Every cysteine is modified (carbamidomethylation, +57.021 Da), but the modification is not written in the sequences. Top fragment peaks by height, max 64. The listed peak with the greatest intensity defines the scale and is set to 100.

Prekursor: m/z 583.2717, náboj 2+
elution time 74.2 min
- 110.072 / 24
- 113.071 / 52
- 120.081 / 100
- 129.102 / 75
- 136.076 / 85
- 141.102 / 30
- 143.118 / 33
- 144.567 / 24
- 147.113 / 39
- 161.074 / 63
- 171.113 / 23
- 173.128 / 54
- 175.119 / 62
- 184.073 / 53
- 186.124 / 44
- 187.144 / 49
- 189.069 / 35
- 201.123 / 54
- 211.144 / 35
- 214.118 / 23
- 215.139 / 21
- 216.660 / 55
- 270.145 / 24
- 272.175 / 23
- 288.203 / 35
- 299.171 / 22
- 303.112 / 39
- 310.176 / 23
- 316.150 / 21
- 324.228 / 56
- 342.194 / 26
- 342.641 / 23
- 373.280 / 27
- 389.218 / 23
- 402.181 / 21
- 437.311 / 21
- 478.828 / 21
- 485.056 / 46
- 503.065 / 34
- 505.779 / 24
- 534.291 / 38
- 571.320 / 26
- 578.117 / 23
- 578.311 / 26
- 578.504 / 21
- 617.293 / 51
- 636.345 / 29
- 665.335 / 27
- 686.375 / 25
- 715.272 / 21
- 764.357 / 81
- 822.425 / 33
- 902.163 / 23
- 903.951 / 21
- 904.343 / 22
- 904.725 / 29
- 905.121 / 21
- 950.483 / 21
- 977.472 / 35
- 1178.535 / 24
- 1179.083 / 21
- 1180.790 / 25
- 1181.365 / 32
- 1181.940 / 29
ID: GMNVFSGYYK, firm, 99%
Calculated mass: 1164.5274 Da
Precursor mass error: +1.3 ppm
Bond coverage: 6 of 9
Source protein: Long-chain acyl-CoA synthetases (AMP-forming) (A0A0F7SMZ3)
Taxon: Phaffia rhodozyma
Residues the ladder does not order: G1-M2, S6-Y8
Annotation:
120.081  F immonium
129.102  y1-H2O
136.076  Y immonium
147.113  y1
161.074  a2
189.069  b2
303.112  b3
310.176  y2
402.181  b4
617.293  y5
764.357  y6
977.472  y8

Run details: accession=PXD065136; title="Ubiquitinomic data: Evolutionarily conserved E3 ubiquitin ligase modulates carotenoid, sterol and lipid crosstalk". The sample material stems from Phaffia rhodozyma. Enzymatic digestion was performed using trypsin. Fragmentation by HCD; spectra measured on Q Exactive HF-X.